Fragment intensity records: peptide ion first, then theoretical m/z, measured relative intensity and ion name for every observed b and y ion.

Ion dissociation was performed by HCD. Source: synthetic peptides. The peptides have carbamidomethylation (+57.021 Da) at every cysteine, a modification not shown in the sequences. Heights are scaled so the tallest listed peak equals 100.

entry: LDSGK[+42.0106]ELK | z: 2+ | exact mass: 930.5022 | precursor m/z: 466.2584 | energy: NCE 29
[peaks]
703.398 [100] "y6"
818.425 [83] "y7"
229.118 [31] "b2"
147.113 [21] "y1"
616.366 [15] "y5"
260.197 [9] "y2"
389.239 [6] "y3"
559.345 [6] "y4"
352.203 [4] "y6^2"
672.320 [2] "b6"

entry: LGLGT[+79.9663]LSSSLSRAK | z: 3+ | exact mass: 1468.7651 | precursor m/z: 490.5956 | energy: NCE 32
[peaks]
835.463 [100] "y8"
748.431 [59] "y7"
678.848 [57] "y13^2"
461.283 [50] "y4"
661.399 [44] "y6"
171.113 [36] "b2"
574.367 [33] "y5"
948.547 [19] "y9"
418.235 [16] "y8^2"
474.777 [14] "y9^2"
650.337 [14] "y12^2"
374.719 [12] "y7^2"
593.795 [12] "y11^2"
331.203 [10] "y6^2"
147.113 [9] "y1"
287.687 [7] "y5^2"
218.150 [6] "y2"
374.251 [6] "y3"
284.197 [4] "b3"
231.145 [2] "y4^2"

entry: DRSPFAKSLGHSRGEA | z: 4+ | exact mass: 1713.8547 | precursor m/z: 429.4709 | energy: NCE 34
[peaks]
359.167 [100] "b3"
519.252 [67] "y5"
521.275 [44] "y10^2"
603.289 [41] "b5"
713.333 [41] "y7"
457.228 [39] "y9^2"
674.326 [32] "b6"
913.449 [32] "y9"
556.794 [31] "y11^2"
328.659 [24] "y6^2"
272.135 [19] "b2"
357.170 [16] "y7^2"
656.311 [15] "y6"
826.417 [15] "y8"
413.712 [12] "y8^2"
630.328 [10] "y12^2"
445.230 [8] "b8^2"
530.283 [8] "b10^2"
432.220 [6] "y4"
542.610 [5] "b15^3"
456.220 [4] "b4"
228.614 [3] "b4^2"
337.666 [3] "b6^2"
347.853 [3] "y10^3"

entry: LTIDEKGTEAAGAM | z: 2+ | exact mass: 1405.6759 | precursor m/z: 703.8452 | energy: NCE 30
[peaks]
150.058 [100] "y1"
215.139 [51] "b2"
221.095 [44] "y2"
278.117 [19] "y3"
529.772 [19] "b10^2"
1079.467 [16] "y11"
1192.551 [16] "y12"
1058.536 [15] "b10"
1129.573 [14] "b11"
494.253 [13] "b9^2"
1186.595 [13] "b12"
593.801 [12] "b12^2"
964.440 [12] "y10"
349.154 [11] "y4"
443.250 [11] "b4"
572.293 [10] "b5"
987.499 [10] "b9"
565.290 [8] "b11^2"
707.303 [7] "y8"
700.388 [6] "b6"
757.409 [5] "b7"
835.398 [5] "y9"
858.457 [5] "b8"
629.320 [4] "b13^2"

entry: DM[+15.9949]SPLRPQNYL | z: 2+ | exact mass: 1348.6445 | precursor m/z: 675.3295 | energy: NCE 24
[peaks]
609.782 [100] "b10^2"
716.340 [72] "b6"
263.070 [68] "b2"
634.320 [59] "y5"
528.251 [51] "b9^2"
1000.557 [48] "y8"
350.102 [40] "b3"
1087.589 [39] "y9"
1055.494 [37] "b9"
295.165 [34] "y2"
790.421 [18] "y6"
941.451 [18] "b8"
544.298 [8] "y9^2"
560.238 [8] "b5"
409.208 [7] "y3"
500.782 [7] "y8^2"
132.102 [4] "y1"
471.229 [4] "b8^2"
1218.557 [4] "b10"
903.505 [3] "y7"
617.816 [2] "y10^2"
447.154 [1] "b4"

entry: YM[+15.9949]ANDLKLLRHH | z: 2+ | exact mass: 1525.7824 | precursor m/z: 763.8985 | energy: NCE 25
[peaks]
156.077 [100] "y1"
686.364 [78] "b11^2"
916.584 [57] "y7"
608.849 [54] "y10^2"
675.405 [54] "y5"
1371.720 [47] "b11"
803.500 [44] "y6"
449.237 [43] "y3"
611.213 [40] "b5"
311.106 [35] "b2"
1216.691 [35] "y10"
562.321 [31] "y4"
293.136 [22] "y2"
1078.560 [19] "b9"
1234.661 [19] "b10"
965.476 [17] "b8"
1031.611 [17] "y8"
1145.654 [17] "y9"
573.331 [15] "y9^2"
682.367 [15] "y11^2"
382.143 [14] "b3"
852.392 [11] "b7"
458.796 [10] "y7^2"
724.297 [10] "b6"
496.186 [7] "b4"

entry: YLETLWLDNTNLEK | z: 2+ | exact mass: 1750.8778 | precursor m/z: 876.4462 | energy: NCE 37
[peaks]
277.155 [100] "b2"
946.484 [45] "y8"
1132.563 [43] "y9"
833.400 [41] "y7"
718.373 [33] "y6"
503.282 [30] "y4"
604.330 [23] "y5"
406.197 [20] "b3"
389.239 [18] "y3"
276.155 [16] "y2"
507.245 [16] "b4"
147.113 [11] "y1"
1245.647 [7] "y10"
1346.695 [6] "y11"
1475.738 [4] "y12"
806.408 [2] "b6"

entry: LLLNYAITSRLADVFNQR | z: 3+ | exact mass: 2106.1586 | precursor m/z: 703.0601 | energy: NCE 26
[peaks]
941.003 [100] "y16^2"
884.460 [62] "y15^2"
745.907 [49] "y13^2"
227.175 [40] "b2"
827.439 [35] "y14^2"
710.389 [25] "y12^2"
653.847 [18] "y11^2"
997.545 [9] "y17^2"
663.357 [8] "y5"
340.259 [6] "b3"
778.384 [6] "y6"
454.302 [5] "b4"
603.323 [5] "y10^2"
564.289 [4] "y4"
573.338 [4] "b10^2"
617.366 [4] "b5"
688.403 [3] "b6"
849.421 [3] "y7"
417.220 [2] "y3"
559.807 [1] "y9^2"
722.912 [1] "b13^2"
962.505 [1] "y8"

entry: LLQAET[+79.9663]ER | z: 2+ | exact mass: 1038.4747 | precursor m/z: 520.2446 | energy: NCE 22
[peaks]
407.161 [100] "y6^2"
685.255 [84] "y5"
227.175 [71] "b2"
813.314 [48] "y6"
355.234 [39] "b3"
463.703 [34] "y7^2"
614.218 [17] "y4"
926.398 [12] "y7"
304.162 [8] "y2"
426.271 [8] "b4"
485.176 [8] "y3"
175.119 [5] "y1"
555.314 [4] "b5"

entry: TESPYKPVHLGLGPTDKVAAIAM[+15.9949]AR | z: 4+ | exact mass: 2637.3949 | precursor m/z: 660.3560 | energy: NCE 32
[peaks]
719.387 [100] "y7"
231.098 [91] "b2"
648.350 [55] "y6"
577.313 [37] "y5"
743.906 [34] "y15^2"
464.229 [33] "y4"
818.455 [29] "y8"
967.038 [28] "y19^2"
318.130 [26] "b3"
803.442 [26] "y23^3"
846.933 [26] "b16^2"
658.853 [25] "y13^2"
520.264 [21] "b9^2"
910.981 [17] "b17^2"
605.317 [16] "b11^2"
630.342 [16] "y12^2"
800.448 [14] "y16^2"
789.420 [13] "b15^2"
175.119 [12] "y1"
576.806 [11] "b10^2"
715.395 [11] "y14^2"
690.370 [9] "b13^2"
774.431 [9] "y22^3"
868.977 [9] "y17^2"
1039.521 [9] "b9"
902.462 [8] "b8"
640.679 [7] "b18^3"
661.859 [7] "b12^2"
687.726 [7] "y20^3"
846.456 [7] "y24^3"
742.081 [5] "y21^3"
393.191 [4] "y3"
581.816 [4] "y11^2"
664.358 [4] "b19^3"
946.550 [4] "y9"

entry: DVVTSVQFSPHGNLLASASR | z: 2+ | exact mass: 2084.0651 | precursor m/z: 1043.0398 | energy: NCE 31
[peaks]
1122.601 [100] "y11"
1209.633 [55] "y12"
1356.702 [42] "y13"
1484.760 [36] "y14"
215.103 [35] "b2"
314.171 [27] "b3"
1025.549 [25] "y10"
888.490 [23] "y9"
415.219 [20] "b4"
420.220 [15] "y4"
491.257 [15] "y5"
886.458 [13] "y17^2"
175.119 [12] "y1"
561.804 [11] "y11^2"
835.934 [10] "y16^2"
742.884 [9] "y14^2"
792.418 [9] "y15^2"
1583.829 [9] "y15"
604.341 [8] "y6"
1670.861 [8] "y16"
1771.909 [8] "y17"
729.378 [7] "b7"
935.992 [7] "y18^2"
333.188 [6] "y3"
502.251 [6] "b5"
513.278 [6] "y10^2"
717.425 [6] "y7"
876.446 [6] "b8"
831.468 [5] "y8"

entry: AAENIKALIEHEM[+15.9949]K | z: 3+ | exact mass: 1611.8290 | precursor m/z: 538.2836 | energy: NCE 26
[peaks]
735.885 [100] "y12^2"
671.363 [64] "y11^2"
143.081 [41] "b2"
771.403 [28] "y13^2"
272.124 [22] "b3"
689.292 [19] "y5"
493.752 [16] "y8^2"
802.376 [15] "y6"
560.250 [11] "y4"
986.498 [11] "y8"
294.148 [9] "y2"
811.467 [9] "b8"
698.383 [8] "b7"
915.460 [8] "y7"
401.692 [7] "y6^2"
147.113 [5] "y1"
458.234 [5] "y7^2"
627.346 [5] "b6"
280.628 [4] "y4^2"
314.177 [4] "b6^2"
423.191 [4] "y3"
660.351 [4] "b12^2"
557.800 [3] "y9^2"
733.869 [3] "b13^2"
345.150 [2] "y5^2"
406.237 [1] "b8^2"
614.342 [1] "y10^2"

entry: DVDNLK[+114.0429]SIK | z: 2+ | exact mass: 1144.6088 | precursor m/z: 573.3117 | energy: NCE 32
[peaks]
931.521 [100] "y7"
589.367 [45] "y4"
215.103 [42] "b2"
347.229 [35] "y3"
816.494 [29] "y6"
147.113 [23] "y1"
702.451 [21] "y5"
330.130 [12] "b3"
444.173 [8] "b4"
557.257 [8] "b5"
260.197 [7] "y2"
466.264 [6] "y7^2"
515.798 [2] "y8^2"
351.729 [1] "y5^2"

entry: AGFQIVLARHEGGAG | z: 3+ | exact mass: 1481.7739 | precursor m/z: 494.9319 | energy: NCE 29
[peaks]
540.301 [100] "y11^2"
706.376 [90] "y14^2"
604.331 [79] "y12^2"
677.865 [47] "y13^2"
276.134 [44] "b3"
483.759 [42] "y10^2"
867.443 [33] "y9"
966.512 [30] "y10"
129.066 [28] "b2"
754.359 [23] "y8"
434.225 [19] "y9^2"
668.860 [16] "b13^2"
683.322 [10] "y7"
1079.596 [10] "y11"
147.076 [8] "y2"
404.193 [7] "b4"
527.221 [6] "y6"
640.349 [6] "b12^2"
390.162 [4] "y5"
261.119 [3] "y4"
377.683 [3] "y8^2"
517.277 [3] "b5"
204.098 [2] "y3"
547.317 [2] "b10^2"
704.378 [2] "b14^2"
616.345 [1] "b6"